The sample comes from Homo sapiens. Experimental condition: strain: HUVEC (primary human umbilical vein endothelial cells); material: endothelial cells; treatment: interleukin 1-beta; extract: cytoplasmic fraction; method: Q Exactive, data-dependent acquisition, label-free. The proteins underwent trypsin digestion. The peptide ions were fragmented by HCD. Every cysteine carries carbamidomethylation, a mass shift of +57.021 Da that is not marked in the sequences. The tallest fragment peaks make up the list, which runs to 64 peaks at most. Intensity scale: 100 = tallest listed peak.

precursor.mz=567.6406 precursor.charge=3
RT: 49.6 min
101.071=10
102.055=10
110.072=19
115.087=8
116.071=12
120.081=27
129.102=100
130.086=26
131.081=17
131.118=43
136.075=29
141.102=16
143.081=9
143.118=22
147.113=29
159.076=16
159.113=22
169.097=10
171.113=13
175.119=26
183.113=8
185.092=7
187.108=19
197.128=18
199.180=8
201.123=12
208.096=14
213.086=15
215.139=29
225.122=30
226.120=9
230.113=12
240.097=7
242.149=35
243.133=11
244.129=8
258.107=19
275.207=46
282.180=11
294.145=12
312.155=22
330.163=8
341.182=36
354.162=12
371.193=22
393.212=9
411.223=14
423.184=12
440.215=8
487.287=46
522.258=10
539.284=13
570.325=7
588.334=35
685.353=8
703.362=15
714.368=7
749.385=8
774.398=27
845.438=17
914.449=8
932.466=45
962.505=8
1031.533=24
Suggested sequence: LQEISVVSAADTPDKK, 99%
PTMs: none | Precursor mass error: +0.4 ppm | From protein: Arf-GAP with Rho-GAP domain, ANK repeat and PH domain-containing protein 3 (ARAP3, Q8WWN8) | Observed mass: 1699.900 Da | Order taken from the database: L1-Q2, I4-V6, P13-D14
Fragment annotation:
101.071=10 [imm(Q)]
102.055=10 [imm(E)]
110.072=19 [?]
115.087=8 [?]
116.071=12 [?]
120.081=27 [?]
129.102=100 [y1-H2O]
130.086=26 [y1-NH3]
131.081=17 [?]
131.118=43 [?]
136.075=29 [?]
141.102=16 [?]
143.081=9 [?]
143.118=22 [?]
147.113=29 [y1]
159.076=16 [?]
159.113=22 [?]
169.097=10 [?]
171.113=13 [?]
175.119=26 [?]
183.113=8 [?]
185.092=7 [?]
187.108=19 [y3-NH3++]
197.128=18 [?]
199.180=8 [?]
201.123=12 [?]
208.096=14 [?]
213.086=15 [?]
215.139=29 [?]
225.122=30 [b2-NH3]
226.120=9 [?]
230.113=12 [internal SAA]
240.097=7 [?]
242.149=35 [b2]
243.133=11 [?]
244.129=8 [?]
258.107=19 [internal AAD]
275.207=46 [y2]
282.180=11 [?]
294.145=12 [?]
312.155=22 [internal EIS-H2O]
330.163=8 [internal EIS]
341.182=36 [internal PDK]
354.162=12 [b3-NH3]
371.193=22 [b3]
393.212=9 [?]
411.223=14 [?]
423.184=12 [?]
440.215=8 [?]
487.287=46 [y4]
522.258=10 [?]
539.284=13 [?]
570.325=7 [y5-H2O]
588.334=35 [y5]
685.353=8 [y6-H2O]
703.362=15 [y6]
714.368=7 [?]
749.385=8 [?]
774.398=27 [y7]
845.438=17 [y8]
914.449=8 [y9-H2O]
932.466=45 [y9]
962.505=8 [?]
1031.533=24 [y10]